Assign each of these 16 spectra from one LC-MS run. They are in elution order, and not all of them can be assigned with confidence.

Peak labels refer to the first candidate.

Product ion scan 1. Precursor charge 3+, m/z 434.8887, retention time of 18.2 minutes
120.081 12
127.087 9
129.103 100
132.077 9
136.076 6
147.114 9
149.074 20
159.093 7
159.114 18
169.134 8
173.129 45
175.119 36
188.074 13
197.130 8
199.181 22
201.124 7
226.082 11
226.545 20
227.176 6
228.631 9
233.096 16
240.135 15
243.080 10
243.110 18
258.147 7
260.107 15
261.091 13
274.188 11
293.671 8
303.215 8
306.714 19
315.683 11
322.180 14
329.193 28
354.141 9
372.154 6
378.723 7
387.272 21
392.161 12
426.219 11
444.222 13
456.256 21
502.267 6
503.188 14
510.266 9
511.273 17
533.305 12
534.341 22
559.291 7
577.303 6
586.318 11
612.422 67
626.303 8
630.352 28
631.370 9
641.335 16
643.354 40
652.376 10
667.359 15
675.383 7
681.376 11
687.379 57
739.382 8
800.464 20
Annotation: 129.103 (y(1)-H2O+), 147.114 (y(1)+), 233.096 (a(2)+), 243.080 (b(2)-H2O+), 258.147 (y(4)-H2O++), 261.091 (b(2)+), 303.215 (y(2)+), 315.683 (y(5)++), 354.141 (internal ENQ-H2O), 372.154 (internal ENQ), 456.256 (y(8)-NH3++), 503.188 (b(4)+), 533.305 (y(4)+), 577.303 (y(10)-H2O++), 586.318 (y(10)++), 630.352 (y(5)+), 687.379 (y(6)+), 800.464 (y(7)+)
Hits:
- MENQLGPTERK [high, 99%]
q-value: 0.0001

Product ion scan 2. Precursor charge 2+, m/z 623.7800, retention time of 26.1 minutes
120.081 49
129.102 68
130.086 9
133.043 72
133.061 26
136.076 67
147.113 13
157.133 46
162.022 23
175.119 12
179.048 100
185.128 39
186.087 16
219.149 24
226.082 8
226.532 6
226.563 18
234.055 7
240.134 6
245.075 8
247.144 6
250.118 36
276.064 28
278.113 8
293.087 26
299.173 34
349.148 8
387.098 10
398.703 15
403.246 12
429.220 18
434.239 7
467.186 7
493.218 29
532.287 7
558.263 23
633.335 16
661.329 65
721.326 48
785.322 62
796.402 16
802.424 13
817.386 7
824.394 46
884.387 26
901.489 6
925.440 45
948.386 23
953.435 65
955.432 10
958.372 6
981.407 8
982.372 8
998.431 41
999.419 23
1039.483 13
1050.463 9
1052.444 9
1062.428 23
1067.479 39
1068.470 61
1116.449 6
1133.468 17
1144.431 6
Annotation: 136.076 (imm Y), 157.133 (a(2)+), 175.119 (y(1)+), 185.128 (b(2)+), 299.173 (b(3)+), 349.148 (internal ANY), 429.220 (y(4)-CH4SO+), 493.218 (y(4)+), 558.263 (y(5)-CH4SO+), 721.326 (y(6)-CH4SO+), 785.322 (y(6)+), 884.387 (y(7)-CH4SO+), 948.386 (y(7)+), 998.431 (y(8)-CH4SO+), 1062.428 (y(8)+), 1116.449 (y(9)-NH3+), 1133.468 (y(9)+)
Hits:
- IANYYEGM[Oxidation]NR [high, 99%]
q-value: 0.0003

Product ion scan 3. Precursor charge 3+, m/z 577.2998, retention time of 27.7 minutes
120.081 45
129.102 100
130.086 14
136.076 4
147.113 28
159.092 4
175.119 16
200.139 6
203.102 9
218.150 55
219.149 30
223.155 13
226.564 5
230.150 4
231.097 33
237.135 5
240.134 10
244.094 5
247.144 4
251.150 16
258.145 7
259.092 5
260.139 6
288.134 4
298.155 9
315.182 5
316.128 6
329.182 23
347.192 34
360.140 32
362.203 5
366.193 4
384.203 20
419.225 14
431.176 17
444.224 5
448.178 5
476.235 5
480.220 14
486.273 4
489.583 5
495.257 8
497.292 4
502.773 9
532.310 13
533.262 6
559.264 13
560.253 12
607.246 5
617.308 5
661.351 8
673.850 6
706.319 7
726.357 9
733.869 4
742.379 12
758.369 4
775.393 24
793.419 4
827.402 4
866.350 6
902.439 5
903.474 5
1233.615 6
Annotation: 120.081 (imm F), 129.102 (y(1)-H2O+), 130.086 (y(1)-NH3+), 147.113 (y(1)+), 219.149 (a(2)+), 247.144 (b(2)+), 258.145 (y(2)-NH3+), 362.203 (y(3)+), 366.193 (b(3)-H2O+), 384.203 (b(3)+), 419.225 (y(4)+), 480.220 (internal HLND), 495.257 (y(13)+++), 497.292 (b(4)+), 502.773 (y(9)++), 532.310 (y(5)+), 617.308 (y(11)++), 661.351 (y(6)+), 673.850 (y(12)++), 726.357 (b(6)+), 733.869 (y(13)-NH3++), 742.379 (y(13)++), 758.369 (y(7)-NH3+), 775.393 (y(7)+), 827.402 (b(7)+), 1233.615 (y(11)+)
Hits:
- FVHLNDTKNELGSQK [high, 99%]
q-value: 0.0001

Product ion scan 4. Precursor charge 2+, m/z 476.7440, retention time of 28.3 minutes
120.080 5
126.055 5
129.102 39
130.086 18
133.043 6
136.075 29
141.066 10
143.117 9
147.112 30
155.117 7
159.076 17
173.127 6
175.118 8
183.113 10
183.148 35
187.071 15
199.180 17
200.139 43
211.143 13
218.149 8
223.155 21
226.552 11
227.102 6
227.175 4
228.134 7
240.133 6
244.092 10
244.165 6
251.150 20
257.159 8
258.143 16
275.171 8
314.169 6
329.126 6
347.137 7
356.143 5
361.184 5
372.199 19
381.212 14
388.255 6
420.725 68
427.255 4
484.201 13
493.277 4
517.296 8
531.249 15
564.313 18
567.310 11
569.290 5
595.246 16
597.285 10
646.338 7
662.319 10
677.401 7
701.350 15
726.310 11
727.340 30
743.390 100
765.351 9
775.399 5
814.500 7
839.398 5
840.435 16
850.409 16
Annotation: 129.102 (y(1)-H2O+), 130.086 (y(1)-NH3+), 147.112 (y(1)+), 199.180 (a(2)+), 227.175 (b(2)+), 258.143 (y(2)-H2O+), 662.319 (y(6)-CH4SO+), 726.310 (y(6)+), 775.399 (y(7)-CH4SO+), 839.398 (y(7)+)
Hits:
- ILTM[Oxidation]MAEK [low, 50%]
- ILTMM[Oxidation]AEK [low, 40%]
Localization is not certain.
Another precursor seems to contribute: HLLEAIQK, 2+, precursor 476.28. Ions: 251.150 (b(2)+), 275.171 (y(2)+), 388.255 (y(3)+), 493.277 (b(4)+), 564.313 (b(5)+), 677.401 (b(6)+), 814.500 (y(7)+)

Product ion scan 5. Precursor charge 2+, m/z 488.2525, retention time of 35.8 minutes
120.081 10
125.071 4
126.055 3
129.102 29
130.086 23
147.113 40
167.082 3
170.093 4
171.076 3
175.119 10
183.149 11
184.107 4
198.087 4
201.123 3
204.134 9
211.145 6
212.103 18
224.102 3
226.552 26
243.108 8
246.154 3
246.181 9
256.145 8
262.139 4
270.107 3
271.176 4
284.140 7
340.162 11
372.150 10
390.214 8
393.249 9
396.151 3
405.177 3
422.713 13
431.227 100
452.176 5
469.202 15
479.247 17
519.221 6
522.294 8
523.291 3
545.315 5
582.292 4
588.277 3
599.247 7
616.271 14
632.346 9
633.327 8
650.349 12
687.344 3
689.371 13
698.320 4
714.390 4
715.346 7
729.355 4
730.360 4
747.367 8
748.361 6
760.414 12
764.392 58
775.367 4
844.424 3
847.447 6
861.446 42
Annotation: 175.119 (y(1)+), 198.087 (b(2)-H2O+), 246.154 (y(2)+), 270.107 (b(3)-NH3+), 479.247 (prec-H2O++), 545.315 (y(4)+), 632.346 (y(5)+), 689.371 (y(6)+), 730.360 (b(7)+), 760.414 (y(7)+), 847.447 (y(8)+)
Hits:
- QSAGSIWAR [fairly high, 90%]
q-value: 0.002

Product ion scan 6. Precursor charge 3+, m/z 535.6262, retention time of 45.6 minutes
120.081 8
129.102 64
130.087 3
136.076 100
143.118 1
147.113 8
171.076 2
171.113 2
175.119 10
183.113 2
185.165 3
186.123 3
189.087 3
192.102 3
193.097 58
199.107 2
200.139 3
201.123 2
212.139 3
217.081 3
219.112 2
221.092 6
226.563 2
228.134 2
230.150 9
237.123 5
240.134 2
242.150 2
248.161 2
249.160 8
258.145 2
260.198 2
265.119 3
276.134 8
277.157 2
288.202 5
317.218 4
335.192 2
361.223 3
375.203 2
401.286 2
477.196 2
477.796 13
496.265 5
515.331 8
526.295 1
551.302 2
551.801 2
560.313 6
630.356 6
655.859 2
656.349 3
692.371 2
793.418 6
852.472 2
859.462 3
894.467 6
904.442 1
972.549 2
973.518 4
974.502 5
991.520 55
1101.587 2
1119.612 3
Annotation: 129.102 (y(1)-H2O+), 130.087 (y(1)-NH3+), 136.076 (imm Y), 147.113 (y(1)+), 249.160 (a(2)+), 258.145 (y(2)-NH3+), 277.157 (b(2)+), 551.302 (y(10)++), 551.801 (y(10)++ M+1), 655.859 (y(12)-H2O++), 656.349 (y(12)-NH3++), 859.462 (y(8)+), 972.549 (y(9)+), 1101.587 (y(10)+)
Hits:
- YLQVELGKDGNLQK [fairly high, 90%]
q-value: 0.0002

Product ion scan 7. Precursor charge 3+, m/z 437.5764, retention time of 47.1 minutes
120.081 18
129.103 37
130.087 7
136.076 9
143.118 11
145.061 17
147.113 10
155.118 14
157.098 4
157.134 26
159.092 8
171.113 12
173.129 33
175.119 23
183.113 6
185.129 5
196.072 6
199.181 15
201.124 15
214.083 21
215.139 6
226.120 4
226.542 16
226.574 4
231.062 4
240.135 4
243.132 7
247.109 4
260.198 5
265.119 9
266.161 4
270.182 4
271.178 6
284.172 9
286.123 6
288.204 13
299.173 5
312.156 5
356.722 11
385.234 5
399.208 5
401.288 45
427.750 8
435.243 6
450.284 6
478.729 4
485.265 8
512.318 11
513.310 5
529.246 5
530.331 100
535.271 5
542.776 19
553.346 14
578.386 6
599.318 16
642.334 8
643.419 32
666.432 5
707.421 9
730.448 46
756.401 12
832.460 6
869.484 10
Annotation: 120.081 (imm F), 129.103 (y(1)-H2O+), 130.087 (y(1)-NH3+), 147.113 (y(1)+), 199.181 (a(2)+), 427.750 (y(6)++), 450.284 (y(3)+), 485.265 (y(7)++), 542.776 (y(8)++), 599.318 (y(9)++), 707.421 (y(5)+)
Hits:
- LLDDFEKFRK [fairly high, 90%]
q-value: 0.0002
Another precursor seems to contribute: DKPGMLIGVLHK, 3+, precursor 436.59. Ions: 284.172 (y(2)+), 529.246 (b(5)+), 553.346 (y(5)+), 642.334 (b(6)+), 666.432 (y(6)+)

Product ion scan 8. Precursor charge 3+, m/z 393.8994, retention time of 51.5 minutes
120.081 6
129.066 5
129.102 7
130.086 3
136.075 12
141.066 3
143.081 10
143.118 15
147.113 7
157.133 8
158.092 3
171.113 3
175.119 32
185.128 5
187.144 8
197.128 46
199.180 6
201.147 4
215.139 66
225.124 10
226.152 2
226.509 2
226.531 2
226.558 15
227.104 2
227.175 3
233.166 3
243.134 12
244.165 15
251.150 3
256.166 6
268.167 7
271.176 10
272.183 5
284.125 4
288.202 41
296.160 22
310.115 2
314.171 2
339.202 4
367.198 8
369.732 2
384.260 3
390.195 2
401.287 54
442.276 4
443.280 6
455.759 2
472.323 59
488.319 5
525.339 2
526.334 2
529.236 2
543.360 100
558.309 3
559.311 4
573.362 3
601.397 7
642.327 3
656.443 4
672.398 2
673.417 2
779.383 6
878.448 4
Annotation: 143.118 (a(2)+), 158.092 (y(1)-NH3+), 171.113 (b(2)+), 175.119 (y(1)+), 367.198 (b(4)-H2O+), 369.732 (y(6)++), 455.759 (y(8)++), 488.319 (y(4)+), 601.397 (y(5)+)
Hits:
- GIVDGHIILSR [medium, 80%]
- GIVDGHIISLR [very low, 5%]
The order of two neighbouring residues is in doubt.

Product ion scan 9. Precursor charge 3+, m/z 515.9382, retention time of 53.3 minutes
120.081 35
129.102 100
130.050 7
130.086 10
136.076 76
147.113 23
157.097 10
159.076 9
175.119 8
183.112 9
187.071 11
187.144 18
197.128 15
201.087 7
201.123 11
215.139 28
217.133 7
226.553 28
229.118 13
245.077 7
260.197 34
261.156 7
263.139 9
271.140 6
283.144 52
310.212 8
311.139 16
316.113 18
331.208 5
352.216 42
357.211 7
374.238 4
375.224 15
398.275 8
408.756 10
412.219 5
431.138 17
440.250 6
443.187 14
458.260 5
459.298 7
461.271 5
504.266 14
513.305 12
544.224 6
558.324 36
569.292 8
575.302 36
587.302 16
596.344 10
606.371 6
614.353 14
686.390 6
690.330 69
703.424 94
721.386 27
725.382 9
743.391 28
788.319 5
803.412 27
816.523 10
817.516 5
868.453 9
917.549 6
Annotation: 129.102 (a(2)+), 130.086 (y(1)-NH3+), 147.113 (y(1)+), 157.097 (b(2)+), 260.197 (y(2)+), 316.113 (internal DAE), 357.211 (y(3)-H2O+), 375.224 (y(3)+), 398.275 (b(4)+), 431.138 (internal DAED), 458.260 (internal KLDT), 504.266 (y(4)+), 513.305 (b(5)+), 575.302 (y(5)+), 596.344 (b(6)-H2O+), 614.353 (b(6)+), 690.330 (y(6)+), 725.382 (b(7)-H2O+), 743.391 (b(7)+), 803.412 (y(7)+)
Hits:
- GVKLDTELDAEDLK [high, 99%]
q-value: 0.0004
Another precursor seems to contribute: YFYPSLNK, 2+, precursor 516.26. Ions: 261.156 (y(2)+), 311.139 (b(2)+), 374.238 (y(3)+), 461.271 (y(4)+), 558.324 (y(5)+), 721.386 (y(6)+), 868.453 (y(7)+)

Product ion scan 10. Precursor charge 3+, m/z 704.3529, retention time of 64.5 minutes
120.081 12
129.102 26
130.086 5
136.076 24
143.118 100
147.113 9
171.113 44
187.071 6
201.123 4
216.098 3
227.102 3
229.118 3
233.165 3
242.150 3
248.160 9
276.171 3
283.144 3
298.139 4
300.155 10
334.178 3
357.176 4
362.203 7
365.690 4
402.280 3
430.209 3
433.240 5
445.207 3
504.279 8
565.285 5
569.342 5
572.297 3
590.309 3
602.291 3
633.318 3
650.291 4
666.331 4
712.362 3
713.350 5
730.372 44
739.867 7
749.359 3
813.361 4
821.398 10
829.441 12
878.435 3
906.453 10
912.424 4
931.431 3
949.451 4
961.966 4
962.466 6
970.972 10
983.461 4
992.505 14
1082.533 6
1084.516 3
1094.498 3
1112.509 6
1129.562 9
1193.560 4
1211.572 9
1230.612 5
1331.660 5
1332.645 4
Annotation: 120.081 (imm F), 129.102 (y(1)-H2O+), 130.086 (y(1)-NH3+), 136.076 (imm Y), 143.118 (a(2)+), 147.113 (y(1)+), 171.113 (b(2)+), 187.071 (internal EG), 201.123 (internal VE-CO), 216.098 (internal NT), 227.102 (internal PE), 229.118 (internal VE), 248.160 (y(2)+), 298.139 (internal PEA), 300.155 (b(3)+), 334.178 (internal GLY), 357.176 (b(4)+), 362.203 (y(3)+), 365.690 (y(7)++), 433.240 (y(4)+), 504.279 (y(5)+), 565.285 (y(10)++), 633.318 (b(6)+), 666.331 (y(12)++), 712.362 (y(7)-H2O+), 713.350 (y(7)-NH3+), 730.372 (y(7)+), 739.867 (b(13)++), 821.398 (y(14)++), 829.441 (y(8)+), 906.453 (y(16)++), 961.966 (y(17)-H2O++), 962.466 (y(17)-NH3++), 970.972 (y(17)++), 992.505 (y(9)+), 1129.562 (y(10)+), 1230.612 (y(11)+), 1331.660 (y(12)+)
Hits:
- AVEGLYFTTHYVPEAANTK [high, 99%]
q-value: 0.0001

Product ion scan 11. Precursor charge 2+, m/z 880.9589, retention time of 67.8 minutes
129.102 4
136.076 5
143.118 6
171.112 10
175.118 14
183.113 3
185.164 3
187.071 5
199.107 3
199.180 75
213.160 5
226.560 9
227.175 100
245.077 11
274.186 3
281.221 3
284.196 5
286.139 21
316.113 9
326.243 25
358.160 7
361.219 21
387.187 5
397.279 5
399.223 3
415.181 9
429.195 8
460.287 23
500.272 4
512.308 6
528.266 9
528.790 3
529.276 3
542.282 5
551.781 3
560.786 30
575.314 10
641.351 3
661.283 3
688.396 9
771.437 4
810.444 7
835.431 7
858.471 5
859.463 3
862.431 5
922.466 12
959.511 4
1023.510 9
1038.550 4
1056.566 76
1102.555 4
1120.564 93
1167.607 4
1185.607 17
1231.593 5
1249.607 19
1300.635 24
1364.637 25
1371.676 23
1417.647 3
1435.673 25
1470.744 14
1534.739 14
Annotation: 143.118 (internal VA-CO), 171.112 (internal VA), 175.118 (y(1)+), 185.164 (internal IV-CO), 187.071 (internal AD), 199.107 (internal PT), 199.180 (a(2)+), 213.160 (internal IV), 227.175 (b(2)+), 245.077 (internal DE), 274.186 (y(2)+), 284.196 (internal IVA), 286.139 (internal VAD), 316.113 (internal ADE), 326.243 (b(3)+), 361.219 (y(3)+), 397.279 (b(4)+), 399.223 (internal IVAD), 415.181 (internal VADE), 460.287 (y(4)+), 512.308 (b(5)+), 528.790 (y(10)-CH4SO++), 551.781 (y(10)-H2O++), 560.786 (y(10)++), 575.314 (y(5)+), 641.351 (b(6)+), 661.283 (internal PTSM[Oxidation]LD), 688.396 (y(6)+), 771.437 (y(7)-CH4SO+), 835.431 (y(7)+), 858.471 (y(8)-CH4SO+), 922.466 (y(8)+), 959.511 (y(9)-CH4SO+), 1023.510 (y(9)+), 1056.566 (y(10)-CH4SO+), 1102.555 (y(10)-H2O+), 1120.564 (y(10)+), 1185.607 (y(11)-CH4SO+), 1231.593 (y(11)-H2O+), 1249.607 (y(11)+), 1300.635 (y(12)-CH4SO+), 1364.637 (y(12)+), 1371.676 (y(13)-CH4SO+), 1435.673 (y(13)+), 1470.744 (y(14)-CH4SO+), 1534.739 (y(14)+)
Hits:
- LIVADEPTSM[Oxidation]LDVSVR [high, 99%]
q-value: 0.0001

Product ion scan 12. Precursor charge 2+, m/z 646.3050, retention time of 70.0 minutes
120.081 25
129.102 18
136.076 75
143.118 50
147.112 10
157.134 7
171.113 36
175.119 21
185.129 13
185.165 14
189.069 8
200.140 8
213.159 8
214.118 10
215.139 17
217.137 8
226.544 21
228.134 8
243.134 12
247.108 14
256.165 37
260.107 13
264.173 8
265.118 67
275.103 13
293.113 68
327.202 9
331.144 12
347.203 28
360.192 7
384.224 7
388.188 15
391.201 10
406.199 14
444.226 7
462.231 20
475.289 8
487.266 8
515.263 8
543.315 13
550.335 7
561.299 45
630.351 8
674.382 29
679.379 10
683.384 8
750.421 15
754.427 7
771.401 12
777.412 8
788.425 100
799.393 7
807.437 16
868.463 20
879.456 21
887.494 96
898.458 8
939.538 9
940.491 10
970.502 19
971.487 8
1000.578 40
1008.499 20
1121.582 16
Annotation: 120.081 (imm F), 129.102 (y(1)-H2O+), 136.076 (imm Y), 147.112 (y(1)+), 189.069 (b(2)+), 462.231 (y(8)-NH3++), 543.315 (y(5)+), 630.351 (y(6)+), 777.412 (y(7)+), 940.491 (y(8)+)
Hits:
- GMYYFSPGELK [fairly high, 90%]
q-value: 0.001
Another precursor seems to contribute: EYIVNIVDATR, 2+, precursor 646.85. Ions: 175.119 (y(1)+), 293.113 (b(2)+), 347.203 (y(3)+), 406.199 (b(3)+), 561.299 (y(5)+), 674.382 (y(6)+), 788.425 (y(7)+), 887.494 (y(8)+), 1000.578 (y(9)+)

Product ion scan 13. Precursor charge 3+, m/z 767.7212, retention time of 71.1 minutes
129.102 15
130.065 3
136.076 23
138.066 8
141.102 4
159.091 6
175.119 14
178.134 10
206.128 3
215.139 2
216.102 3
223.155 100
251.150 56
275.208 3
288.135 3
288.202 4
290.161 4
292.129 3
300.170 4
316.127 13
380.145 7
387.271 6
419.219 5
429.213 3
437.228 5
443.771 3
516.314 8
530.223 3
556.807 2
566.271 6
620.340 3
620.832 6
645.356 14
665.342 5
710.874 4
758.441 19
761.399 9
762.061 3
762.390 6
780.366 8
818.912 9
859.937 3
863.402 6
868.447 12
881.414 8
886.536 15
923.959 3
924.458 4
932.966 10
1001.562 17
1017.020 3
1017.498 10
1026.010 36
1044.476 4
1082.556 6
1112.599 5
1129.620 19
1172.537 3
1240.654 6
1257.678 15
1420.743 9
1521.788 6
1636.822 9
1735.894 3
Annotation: 136.076 (imm Y), 159.091 (imm W), 175.119 (y(1)+), 223.155 (a(2)+), 251.150 (b(2)+), 288.135 (internal WE-CO), 288.202 (y(2)+), 292.129 (internal YQ), 300.170 (internal IW), 316.127 (internal WE), 380.145 (internal DTY), 387.271 (y(3)+), 419.219 (b(3)-H2O+), 429.213 (internal IWE), 437.228 (b(3)+), 443.771 (y(7)++), 516.314 (y(4)+), 530.223 (internal WEVD), 566.271 (b(4)+), 620.340 (y(10)-H2O++), 620.832 (y(10)-NH3++), 645.356 (y(5)+), 665.342 (b(5)+), 710.874 (y(11)++), 758.441 (y(6)+), 761.399 (y(12)++), 780.366 (b(6)+), 818.912 (y(13)++), 859.937 (y(14)-NH3++), 863.402 (b(7)-H2O+), 868.447 (y(14)++), 881.414 (b(7)+), 886.536 (y(7)+), 923.959 (y(15)-H2O++), 924.458 (y(15)-NH3++), 932.966 (y(15)++), 1001.562 (y(8)+), 1017.498 (y(16)-NH3++), 1026.010 (y(16)++), 1044.476 (b(8)+), 1082.556 (y(17)++), 1112.599 (y(9)-NH3+), 1129.620 (y(9)+), 1172.537 (b(9)+), 1240.654 (y(10)-NH3+), 1257.678 (y(10)+), 1420.743 (y(11)+), 1521.788 (y(12)+), 1636.822 (y(13)+), 1735.894 (y(14)+)
Hits:
- HIWEVDTYQQDKLEEVLR [high, 99%]
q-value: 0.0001

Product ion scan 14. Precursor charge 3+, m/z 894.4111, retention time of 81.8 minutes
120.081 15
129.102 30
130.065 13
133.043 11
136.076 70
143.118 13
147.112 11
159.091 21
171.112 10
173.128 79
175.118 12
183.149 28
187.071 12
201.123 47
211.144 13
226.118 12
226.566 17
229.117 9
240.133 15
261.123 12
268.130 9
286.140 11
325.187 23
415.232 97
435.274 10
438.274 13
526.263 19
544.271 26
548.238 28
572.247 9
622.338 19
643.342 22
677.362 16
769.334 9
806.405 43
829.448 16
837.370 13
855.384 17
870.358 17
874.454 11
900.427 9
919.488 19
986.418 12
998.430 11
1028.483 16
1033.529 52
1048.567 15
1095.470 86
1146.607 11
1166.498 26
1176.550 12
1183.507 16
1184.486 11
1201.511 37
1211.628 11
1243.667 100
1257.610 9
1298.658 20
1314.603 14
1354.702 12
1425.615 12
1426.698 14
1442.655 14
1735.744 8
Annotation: 120.081 (imm F), 133.043 (imm C(cam)), 136.076 (imm Y), 173.128 (a(2)+), 175.118 (y(1)+), 201.123 (b(2)+), 435.274 (y(3)+), 548.238 (y(8)++), 870.358 (y(6)+), 998.430 (y(7)+), 1095.470 (y(8)+), 1166.498 (y(9)+), 1176.550 (y(18)++), 1425.615 (y(11)+), 1735.744 (y(13)+)
Hits:
- TVEPYVEKFYC[Carbamidomethyl]VAPQC[Carbamidomethyl]C[Carbamidomethyl]DFLR [high, 99%]
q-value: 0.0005

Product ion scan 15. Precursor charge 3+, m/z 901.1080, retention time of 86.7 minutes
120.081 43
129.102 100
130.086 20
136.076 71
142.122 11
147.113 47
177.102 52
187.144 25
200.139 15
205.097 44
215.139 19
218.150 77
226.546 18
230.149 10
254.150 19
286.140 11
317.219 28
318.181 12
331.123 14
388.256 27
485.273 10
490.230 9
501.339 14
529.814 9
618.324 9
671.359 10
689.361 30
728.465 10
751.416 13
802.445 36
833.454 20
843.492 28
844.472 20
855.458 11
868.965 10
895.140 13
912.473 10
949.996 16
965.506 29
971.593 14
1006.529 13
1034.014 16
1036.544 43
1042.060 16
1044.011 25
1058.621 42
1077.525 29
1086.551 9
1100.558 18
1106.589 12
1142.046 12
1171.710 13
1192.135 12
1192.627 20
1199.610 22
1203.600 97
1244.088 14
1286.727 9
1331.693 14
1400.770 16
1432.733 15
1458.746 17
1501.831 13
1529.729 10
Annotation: 120.081 (imm F), 136.076 (imm Y), 187.144 (a(2)+), 215.139 (b(2)+), 254.150 (b(3)-H2O+), 331.123 (internal SGAD), 912.473 (y(15)++), 1034.014 (y(18)++), 1077.525 (y(19)++), 1142.046 (y(20)++), 1203.600 (y(10)+), 1244.088 (y(22)++), 1331.693 (y(11)+), 1432.733 (y(12)+)
Hits:
- LTGFESGADDYLTKPFDNEELLAR [fairly high, 90%]
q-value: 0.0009
Another precursor seems to contribute: GFLGDKAIYAYTNDLSKDNILAVAK, 3+, precursor 900.81. Ions: 147.113 (y(1)+), 205.097 (b(2)+), 218.150 (y(2)+), 317.219 (y(3)+), 318.181 (b(3)+), 388.256 (y(4)+), 490.230 (b(5)+), 501.339 (y(5)+), 618.324 (b(6)+), 689.361 (b(7)+), 728.465 (y(7)+), 802.445 (b(8)+), 843.492 (y(8)+), 965.506 (b(9)+), 971.593 (y(9)+), 1036.544 (b(10)+), 1058.621 (y(10)+), 1171.710 (y(11)+), 1199.610 (b(11)+), 1286.727 (y(12)+), 1400.770 (y(13)+), 1501.831 (y(14)+), 1529.729 (b(14)+)

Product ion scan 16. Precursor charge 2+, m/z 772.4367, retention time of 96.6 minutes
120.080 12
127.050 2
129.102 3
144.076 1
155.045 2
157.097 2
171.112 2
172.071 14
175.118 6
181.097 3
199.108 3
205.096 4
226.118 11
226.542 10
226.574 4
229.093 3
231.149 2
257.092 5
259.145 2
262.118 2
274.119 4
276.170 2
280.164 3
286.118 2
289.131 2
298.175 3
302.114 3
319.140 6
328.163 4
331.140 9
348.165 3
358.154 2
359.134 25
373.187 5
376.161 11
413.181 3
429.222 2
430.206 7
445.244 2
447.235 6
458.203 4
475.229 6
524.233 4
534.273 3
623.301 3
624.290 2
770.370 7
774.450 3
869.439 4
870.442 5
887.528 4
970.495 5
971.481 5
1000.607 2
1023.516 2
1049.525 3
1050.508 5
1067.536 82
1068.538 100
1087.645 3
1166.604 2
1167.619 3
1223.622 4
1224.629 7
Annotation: 175.118 (y(1)+), 358.154 (b(3)+), 774.450 (y(7)+), 887.528 (y(8)+), 1000.607 (y(9)+), 1087.645 (y(10)+)
Hits:
- ELDVSIIALSQLSR [fairly high, 90%]
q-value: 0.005
Another precursor seems to contribute: GNFGVPTVFVSMMR, 2+, precursor 771.38. Ions: 172.071 (b(2)+), 319.140 (b(3)+), 376.161 (b(4)+), 475.229 (b(5)+), 524.233 (y(4)+), 623.301 (y(5)+), 770.370 (y(6)+), 869.439 (y(7)+), 1067.536 (y(9)+), 1166.604 (y(10)+), 1223.622 (y(11)+)

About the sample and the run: Sample species: Fervidobacterium pennivorans DSM 9078. Sample conditions: strain: DSM 9078; genome: CP003260. Protein digestion was performed with trypsin. Run on Orbitrap Exploris 480.